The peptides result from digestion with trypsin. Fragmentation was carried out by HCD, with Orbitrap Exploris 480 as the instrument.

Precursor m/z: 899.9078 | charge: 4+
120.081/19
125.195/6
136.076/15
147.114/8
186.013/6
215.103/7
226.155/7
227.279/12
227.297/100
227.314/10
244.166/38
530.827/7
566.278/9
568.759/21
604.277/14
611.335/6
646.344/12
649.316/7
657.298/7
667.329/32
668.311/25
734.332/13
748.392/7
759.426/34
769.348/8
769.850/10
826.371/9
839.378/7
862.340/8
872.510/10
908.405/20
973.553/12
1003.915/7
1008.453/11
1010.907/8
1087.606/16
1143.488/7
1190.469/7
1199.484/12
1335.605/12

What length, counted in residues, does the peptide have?
Its length is 32 residues.

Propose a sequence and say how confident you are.
RHNSATPDEQAQMANYC[+45.9877]GFDNLNTLIDSTVPK (0.99)

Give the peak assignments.
120.081: Imm-F; 136.076: Imm-Y; 147.114: y1+; 226.155: y2-H2O+; 244.166: y2+; 566.278: b5+; 568.759: b10++; 604.277: b11++; 646.344: y6+; 649.316: b6-H2O+; 667.329: b6+; 668.311: b12++; 759.426: y7+; 769.348: b14++; 769.850: b14++ 13C; 826.371: b15++; 872.510: y8+; 973.553: y9+; 1008.453: b9+; 1010.907: b18++; 1087.606: y10+; 1190.469: b21-NH3++; 1335.605: b12+